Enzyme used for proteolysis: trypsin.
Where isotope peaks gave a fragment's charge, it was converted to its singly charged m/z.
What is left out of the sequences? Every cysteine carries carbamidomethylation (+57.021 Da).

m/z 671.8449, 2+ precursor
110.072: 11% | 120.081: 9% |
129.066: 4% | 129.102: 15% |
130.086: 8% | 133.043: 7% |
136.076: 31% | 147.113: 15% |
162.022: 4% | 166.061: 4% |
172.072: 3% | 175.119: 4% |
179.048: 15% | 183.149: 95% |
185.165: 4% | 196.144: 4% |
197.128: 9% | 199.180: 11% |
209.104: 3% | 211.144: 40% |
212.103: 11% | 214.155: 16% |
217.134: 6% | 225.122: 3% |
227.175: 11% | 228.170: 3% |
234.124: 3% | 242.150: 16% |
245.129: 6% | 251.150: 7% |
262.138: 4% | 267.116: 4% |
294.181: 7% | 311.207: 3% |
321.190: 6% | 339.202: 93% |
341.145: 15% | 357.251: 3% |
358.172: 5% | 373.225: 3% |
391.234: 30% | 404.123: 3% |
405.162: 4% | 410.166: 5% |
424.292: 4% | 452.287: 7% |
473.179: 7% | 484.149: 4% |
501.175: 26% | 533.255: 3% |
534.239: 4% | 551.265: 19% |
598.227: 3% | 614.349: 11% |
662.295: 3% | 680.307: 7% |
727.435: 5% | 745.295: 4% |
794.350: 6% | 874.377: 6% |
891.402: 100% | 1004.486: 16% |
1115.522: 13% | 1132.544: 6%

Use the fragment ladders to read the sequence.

The precursor sits at m/z 671.8449 with charge 2+, so the neutral mass is 1341.675 Da.

Starting from water plus a proton (19.018), the y series reads from the C-terminus:
y1 147.113: +128.095 = K
y2 294.181: +147.068 = F
y3 391.234: +97.053 = P
y4 551.265: +160.031 = C(+57.02)
y5 680.307: +129.042 = E
y6 794.350: +114.043 = N
y7 891.402: +97.052 = P
y8 1004.486: +113.084 = L/I
y9 1132.544: +128.058 = Q
Delta mass, final y ion to intact peptide (MH+): 210.14 = possibly L/I + P (order not shown)

Start at 1.007 (a proton) and follow the b series from the N-terminus:
b2 211.144: +210.137 = possibly L/I + P (order not shown)
b3 339.202: +128.058 = Q
b4 452.287: +113.085 = L/I

Together the steps give [210.137 Da]QLPNECPFK, with each open stretch written as its mass. L stands for leucine or isoleucine, which have the same mass.

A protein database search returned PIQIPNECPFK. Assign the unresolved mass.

Gap 210.137 -> PI (210.137)
Its calculated mass is 1341.675 Da, and the precursor gives 1341.675.

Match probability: 99%
Fragment ions: 147.113 y1 +K, 294.181 y2 +F, 391.234 y3 +P, 551.265 y4 +C, 680.307 y5 +E, 794.350 y6 +N, 891.402 y7 +P, 1004.486 y8 +I, 1132.544 y9 +Q, 211.144 b2 +PI, 339.202 b3 +Q, 452.287 b4 +I, 129.102 y1-H2O, 130.086 y1-NH3, 373.225 y3-H2O, 533.255 y4-H2O, 534.239 y4-NH3, 662.295 y5-H2O, 874.377 y7-NH3, 1115.522 y9-NH3, 321.190 b3-H2O, 183.149 a2, 311.207 a3, 424.292 a4, 212.103 internal PN, 214.155 internal IQ-CO, 217.134 internal PF-CO, 242.150 internal IQ, 245.129 internal PF, 341.145 internal PNE, 404.123 internal NEC, 405.162 internal CPF, 501.175 internal PNEC, 598.227 internal PNECP, 745.295 internal PNECPF, 120.081 Imm-F, 133.043 Imm-C(cam)